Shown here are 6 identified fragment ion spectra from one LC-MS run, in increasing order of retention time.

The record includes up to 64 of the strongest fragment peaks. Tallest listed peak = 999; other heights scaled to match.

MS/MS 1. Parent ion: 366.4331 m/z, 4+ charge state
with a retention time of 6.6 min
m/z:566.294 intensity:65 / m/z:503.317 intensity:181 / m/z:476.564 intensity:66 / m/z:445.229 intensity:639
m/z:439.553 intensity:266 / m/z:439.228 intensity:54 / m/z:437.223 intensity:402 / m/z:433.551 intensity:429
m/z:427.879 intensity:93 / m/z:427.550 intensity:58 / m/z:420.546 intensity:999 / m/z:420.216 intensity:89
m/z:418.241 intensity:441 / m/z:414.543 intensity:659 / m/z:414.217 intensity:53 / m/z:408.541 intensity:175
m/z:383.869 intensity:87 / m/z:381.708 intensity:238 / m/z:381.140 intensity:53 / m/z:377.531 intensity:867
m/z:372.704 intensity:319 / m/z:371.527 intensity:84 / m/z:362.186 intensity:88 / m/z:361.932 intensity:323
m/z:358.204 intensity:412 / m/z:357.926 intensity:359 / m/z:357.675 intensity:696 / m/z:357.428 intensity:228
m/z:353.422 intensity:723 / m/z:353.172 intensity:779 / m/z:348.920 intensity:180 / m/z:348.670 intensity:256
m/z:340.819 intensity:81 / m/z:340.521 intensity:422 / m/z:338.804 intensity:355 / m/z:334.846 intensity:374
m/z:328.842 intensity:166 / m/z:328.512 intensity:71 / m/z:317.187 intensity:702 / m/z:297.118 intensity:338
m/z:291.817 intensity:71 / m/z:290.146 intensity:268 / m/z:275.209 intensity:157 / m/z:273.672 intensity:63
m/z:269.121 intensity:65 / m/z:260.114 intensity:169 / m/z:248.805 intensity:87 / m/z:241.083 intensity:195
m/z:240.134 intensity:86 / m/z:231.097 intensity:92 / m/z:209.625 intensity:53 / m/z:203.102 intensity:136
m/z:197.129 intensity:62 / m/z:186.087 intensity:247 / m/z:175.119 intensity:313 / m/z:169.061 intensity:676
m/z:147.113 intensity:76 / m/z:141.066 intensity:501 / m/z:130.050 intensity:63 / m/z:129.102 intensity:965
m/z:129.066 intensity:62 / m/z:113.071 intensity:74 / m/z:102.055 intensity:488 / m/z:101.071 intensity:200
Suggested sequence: EGQEKEESKKDR - near certain
Molecular formula: C58H99N19O25
Theoretical neutral mass: 1461.7059 Da
Marked peaks: 317.187 y5++; 169.061 b2-H2O; 445.229 y11+++; 102.055 a1; 418.241 y3; 340.521 y8+++; 437.223 y7-H2O++; 297.118 b3-H2O; 361.932 prec-H2O++++; 372.704 y6-H2O++; 175.119 y1; 290.146 y2; 381.708 y6++; 101.071 Q immonium; 362.186 prec-H2O++++ isotope; 273.672 y4++; 209.625 y3++

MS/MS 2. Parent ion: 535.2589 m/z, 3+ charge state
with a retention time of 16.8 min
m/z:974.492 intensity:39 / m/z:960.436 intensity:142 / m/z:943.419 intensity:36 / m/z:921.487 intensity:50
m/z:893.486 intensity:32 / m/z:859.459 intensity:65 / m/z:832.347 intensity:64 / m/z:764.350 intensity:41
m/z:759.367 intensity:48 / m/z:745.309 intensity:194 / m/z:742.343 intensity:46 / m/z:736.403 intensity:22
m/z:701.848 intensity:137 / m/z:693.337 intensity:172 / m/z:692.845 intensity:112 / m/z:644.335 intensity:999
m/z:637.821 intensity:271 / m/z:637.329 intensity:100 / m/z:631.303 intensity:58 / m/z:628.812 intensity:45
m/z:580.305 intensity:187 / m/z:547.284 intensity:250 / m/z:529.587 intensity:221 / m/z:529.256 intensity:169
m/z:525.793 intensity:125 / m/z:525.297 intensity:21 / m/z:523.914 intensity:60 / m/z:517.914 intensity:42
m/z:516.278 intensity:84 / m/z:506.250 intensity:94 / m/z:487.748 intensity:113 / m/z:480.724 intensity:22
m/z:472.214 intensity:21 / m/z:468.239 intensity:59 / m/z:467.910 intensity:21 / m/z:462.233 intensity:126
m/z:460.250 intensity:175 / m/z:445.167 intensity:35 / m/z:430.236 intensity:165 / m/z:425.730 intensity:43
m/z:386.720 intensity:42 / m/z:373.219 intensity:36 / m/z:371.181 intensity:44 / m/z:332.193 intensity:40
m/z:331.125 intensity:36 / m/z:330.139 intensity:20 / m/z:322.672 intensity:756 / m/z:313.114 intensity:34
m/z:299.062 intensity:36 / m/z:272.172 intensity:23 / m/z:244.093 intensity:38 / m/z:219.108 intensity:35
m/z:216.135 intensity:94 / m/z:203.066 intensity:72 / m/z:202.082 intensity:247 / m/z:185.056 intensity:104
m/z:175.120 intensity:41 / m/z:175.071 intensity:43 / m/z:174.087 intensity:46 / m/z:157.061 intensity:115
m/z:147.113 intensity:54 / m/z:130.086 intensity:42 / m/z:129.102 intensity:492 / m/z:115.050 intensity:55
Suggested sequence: SNQN(deam)GKDSKPSSTPR - very likely; SNQ(deam)NGKDSKPSSTPR - long shot
Molecular formula: C63H106N22O27
Theoretical neutral mass: 1602.7598 Da
Marked peaks for the first candidate: 644.335 y6; 322.672 y6++; 637.821 y12++; 547.284 y5; 202.082 b2; 529.587 prec-NH3+++; 745.309 b7; 580.305 y11++; 460.250 y4; 693.337 y13-NH3++; 529.256 b10++; 430.236 y8++; 960.436 b9; 701.848 y13++; 157.061 internal-SS-H2O; 487.748 y9++; 692.845 y13-H2O++; 185.056 b2-NH3; 216.135 internal-SK; 506.250 y14+++; 203.066 internal-DS; 859.459 y8; 832.347 b8; 468.239 y13+++; 174.087 a2; 628.812 y12-H2O++; 175.071 internal-SS; 386.720 y7++; 175.120 y1; 974.492 y9; 244.093 internal-QN(deam); 373.219 y3; 943.419 b9-NH3; 445.167 b4; 313.114 b3-NH3; 272.172 y2; 480.724 b9++; 472.214 b9-NH3++; 330.139 b3

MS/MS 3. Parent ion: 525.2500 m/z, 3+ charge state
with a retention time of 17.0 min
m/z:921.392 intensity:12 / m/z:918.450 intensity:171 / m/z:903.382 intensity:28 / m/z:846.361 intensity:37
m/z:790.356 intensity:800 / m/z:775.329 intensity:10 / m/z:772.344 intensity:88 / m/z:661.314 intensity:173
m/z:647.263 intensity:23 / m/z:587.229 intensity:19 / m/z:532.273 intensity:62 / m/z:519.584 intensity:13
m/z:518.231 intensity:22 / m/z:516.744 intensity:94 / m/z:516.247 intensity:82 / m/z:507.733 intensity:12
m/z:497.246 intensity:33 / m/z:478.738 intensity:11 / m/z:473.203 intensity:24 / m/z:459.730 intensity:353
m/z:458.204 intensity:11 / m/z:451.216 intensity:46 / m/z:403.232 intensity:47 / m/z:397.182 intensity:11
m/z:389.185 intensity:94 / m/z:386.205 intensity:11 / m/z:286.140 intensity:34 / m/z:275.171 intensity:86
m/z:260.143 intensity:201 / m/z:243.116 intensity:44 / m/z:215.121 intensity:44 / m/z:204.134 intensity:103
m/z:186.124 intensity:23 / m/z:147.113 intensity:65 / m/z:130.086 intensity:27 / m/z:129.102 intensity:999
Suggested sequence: (ac)-ILEQEEEEEQAGK - near certain
Molecular formula: C65H104N16O29
Theoretical neutral mass: 1572.7155 Da
Marked peaks: 129.102 y1-H2O; 790.356 y7; 661.314 y6; 204.134 y2; 772.344 y7-H2O; 275.171 y3; 147.113 y1; 532.273 y5; 403.232 y4; 130.086 y1-NH3; 186.124 y2-H2O; 386.205 y4-NH3

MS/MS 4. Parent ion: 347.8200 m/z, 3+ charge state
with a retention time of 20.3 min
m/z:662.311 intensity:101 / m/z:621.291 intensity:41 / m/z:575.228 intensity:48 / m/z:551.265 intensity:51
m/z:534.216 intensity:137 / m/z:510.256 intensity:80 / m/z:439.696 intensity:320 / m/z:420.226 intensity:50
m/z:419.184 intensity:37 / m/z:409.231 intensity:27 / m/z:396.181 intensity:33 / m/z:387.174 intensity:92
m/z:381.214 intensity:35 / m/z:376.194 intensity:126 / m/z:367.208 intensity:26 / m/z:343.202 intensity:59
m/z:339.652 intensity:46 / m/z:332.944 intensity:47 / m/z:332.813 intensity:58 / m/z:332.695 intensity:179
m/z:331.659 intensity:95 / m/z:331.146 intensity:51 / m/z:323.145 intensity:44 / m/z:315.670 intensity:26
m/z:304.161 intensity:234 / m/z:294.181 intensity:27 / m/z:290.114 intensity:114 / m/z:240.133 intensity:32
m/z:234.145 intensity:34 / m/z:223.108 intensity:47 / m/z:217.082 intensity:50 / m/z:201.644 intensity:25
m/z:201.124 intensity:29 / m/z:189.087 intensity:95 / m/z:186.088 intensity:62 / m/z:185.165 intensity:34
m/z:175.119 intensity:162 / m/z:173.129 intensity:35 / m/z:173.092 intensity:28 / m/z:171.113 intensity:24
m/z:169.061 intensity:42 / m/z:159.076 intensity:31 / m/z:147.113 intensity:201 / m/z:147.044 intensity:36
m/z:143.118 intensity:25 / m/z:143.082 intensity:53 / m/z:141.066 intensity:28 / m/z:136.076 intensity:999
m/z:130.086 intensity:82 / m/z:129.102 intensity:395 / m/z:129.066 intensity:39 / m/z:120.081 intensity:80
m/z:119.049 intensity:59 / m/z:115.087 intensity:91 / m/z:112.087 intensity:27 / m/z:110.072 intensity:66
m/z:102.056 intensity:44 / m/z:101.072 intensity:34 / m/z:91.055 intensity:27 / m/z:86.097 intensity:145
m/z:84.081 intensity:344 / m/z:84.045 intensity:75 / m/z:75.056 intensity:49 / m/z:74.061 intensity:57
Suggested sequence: YSEKDDER - near certain
Molecular formula: C42H64N12O19
Theoretical neutral mass: 1040.4411 Da
Marked peaks: 136.076 Y immonium; 84.081 K-NH3 immonium; 439.696 y7++; 304.161 y2; 175.119 y1; 534.216 y4; 662.311 y5; 331.659 y5++; 387.174 y6-H2O++; 84.045 E-H2O immonium; 223.108 a2; 323.145 y5-NH3++; 102.056 E immonium; 419.184 y3; 396.181 y6++; 112.087 R-NH3 immonium

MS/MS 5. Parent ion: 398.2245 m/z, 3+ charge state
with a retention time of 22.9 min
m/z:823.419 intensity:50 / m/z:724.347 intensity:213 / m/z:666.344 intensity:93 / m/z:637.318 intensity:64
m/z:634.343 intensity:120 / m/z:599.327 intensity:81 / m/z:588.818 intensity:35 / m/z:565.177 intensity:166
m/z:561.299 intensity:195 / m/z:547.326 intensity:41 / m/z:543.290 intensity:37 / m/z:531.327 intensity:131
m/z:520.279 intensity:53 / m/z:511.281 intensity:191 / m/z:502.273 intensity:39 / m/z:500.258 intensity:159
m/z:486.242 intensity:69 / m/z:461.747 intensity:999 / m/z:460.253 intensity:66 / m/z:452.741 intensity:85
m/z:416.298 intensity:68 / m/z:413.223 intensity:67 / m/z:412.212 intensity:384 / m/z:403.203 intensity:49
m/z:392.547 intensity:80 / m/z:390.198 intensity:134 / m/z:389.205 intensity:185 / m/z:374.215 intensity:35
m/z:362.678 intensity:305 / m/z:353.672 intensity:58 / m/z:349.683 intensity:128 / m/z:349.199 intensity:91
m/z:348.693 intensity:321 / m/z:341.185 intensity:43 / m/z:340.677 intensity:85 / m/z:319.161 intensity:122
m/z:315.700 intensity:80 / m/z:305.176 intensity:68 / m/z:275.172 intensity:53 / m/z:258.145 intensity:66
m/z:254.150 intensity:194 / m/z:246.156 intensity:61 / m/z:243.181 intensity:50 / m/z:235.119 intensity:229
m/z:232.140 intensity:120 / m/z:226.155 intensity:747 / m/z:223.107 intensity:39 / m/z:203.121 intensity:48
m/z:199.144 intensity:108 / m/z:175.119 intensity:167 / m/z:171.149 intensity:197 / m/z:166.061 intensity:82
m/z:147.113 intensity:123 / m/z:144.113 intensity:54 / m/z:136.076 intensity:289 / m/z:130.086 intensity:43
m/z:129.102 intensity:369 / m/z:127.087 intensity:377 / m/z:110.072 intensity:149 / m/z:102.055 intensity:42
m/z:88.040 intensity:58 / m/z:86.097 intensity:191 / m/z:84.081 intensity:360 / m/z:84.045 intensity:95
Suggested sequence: (carb)-KVVVSHSTHR - very likely
Molecular formula: C50H85N19O15
Theoretical neutral mass: 1191.6473 Da
Marked peaks: 461.747 y8++; 226.155 b4-H2O++; 412.212 y7++; 127.087 b2-H2O++; 84.081 K-NH3 immonium; 362.678 y6++; 724.347 y6; 171.149 internal-VV-CO; 254.150 b2-NH3; 511.281 y9++; 175.119 y1; 500.258 y4; 110.072 H immonium; 319.161 y5++; 199.144 internal-VV; 452.741 y8-H2O++; 392.547 prec-NH3+++; 413.223 y3; 637.318 y5; 353.672 y6-H2O++; 144.113 a1; 823.419 y7; 243.181 a2; 403.203 y7-H2O++; 502.273 y9-H2O++

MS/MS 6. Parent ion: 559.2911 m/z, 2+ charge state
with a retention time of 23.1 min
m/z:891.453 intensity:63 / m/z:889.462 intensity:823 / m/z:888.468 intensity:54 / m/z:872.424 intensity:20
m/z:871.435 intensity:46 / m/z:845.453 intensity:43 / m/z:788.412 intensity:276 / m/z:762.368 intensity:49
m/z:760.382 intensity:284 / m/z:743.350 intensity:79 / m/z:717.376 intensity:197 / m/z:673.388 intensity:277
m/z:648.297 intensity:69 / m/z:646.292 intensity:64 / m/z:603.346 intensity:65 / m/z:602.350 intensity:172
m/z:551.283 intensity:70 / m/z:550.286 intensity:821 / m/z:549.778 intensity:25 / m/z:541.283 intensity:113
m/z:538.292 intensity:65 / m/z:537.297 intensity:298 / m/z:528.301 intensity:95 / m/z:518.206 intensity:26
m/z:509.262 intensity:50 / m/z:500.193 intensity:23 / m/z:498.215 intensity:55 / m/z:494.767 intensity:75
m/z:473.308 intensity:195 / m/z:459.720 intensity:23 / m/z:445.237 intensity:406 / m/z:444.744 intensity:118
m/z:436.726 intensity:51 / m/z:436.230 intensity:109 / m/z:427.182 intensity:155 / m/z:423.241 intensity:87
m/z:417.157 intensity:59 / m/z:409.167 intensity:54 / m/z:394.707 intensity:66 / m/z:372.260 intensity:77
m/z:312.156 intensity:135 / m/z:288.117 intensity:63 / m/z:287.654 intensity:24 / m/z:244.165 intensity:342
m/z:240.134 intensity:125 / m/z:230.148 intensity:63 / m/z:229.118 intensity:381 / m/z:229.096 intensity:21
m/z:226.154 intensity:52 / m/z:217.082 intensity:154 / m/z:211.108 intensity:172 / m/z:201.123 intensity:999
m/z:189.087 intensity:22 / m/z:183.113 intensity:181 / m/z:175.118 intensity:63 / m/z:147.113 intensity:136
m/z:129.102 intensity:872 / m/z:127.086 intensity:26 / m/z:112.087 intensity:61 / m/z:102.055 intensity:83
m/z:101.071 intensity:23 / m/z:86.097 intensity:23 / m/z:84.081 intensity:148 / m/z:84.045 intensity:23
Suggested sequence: Q(deam)VTDAETKPK - near certain
Molecular formula: C47H80N12O19
Theoretical neutral mass: 1116.5663 Da
Marked peaks: 201.123 a2; 129.102 y1-H2O; 889.462 y8; 550.286 prec-H2O++; 445.237 y8++; 229.118 b2; 244.165 y2; 673.388 y6; 788.412 y7; 473.308 y4; 602.350 y5; 211.108 b2-H2O; 427.182 b4-H2O; 217.082 internal-TD; 84.081 K-NH3 immonium; 147.113 y1; 312.156 b3-H2O; 436.230 y8-H2O++; 102.055 a1; 372.260 y3; 494.767 y9++; 394.707 y7++; 288.117 internal-TDA; 230.148 internal-TK; 498.215 b5-H2O; 226.154 y2-H2O; 436.726 y8-NH3++; 84.045 E-H2O immonium; 189.087 internal-TD-CO

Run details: Sample from Homo sapiens. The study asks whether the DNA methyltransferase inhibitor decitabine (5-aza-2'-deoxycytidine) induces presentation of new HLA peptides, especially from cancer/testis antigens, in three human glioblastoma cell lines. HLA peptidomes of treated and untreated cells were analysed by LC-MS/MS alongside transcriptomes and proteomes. Sample details: material: glioblastoma cell line cells. Fragmentation method: HCD.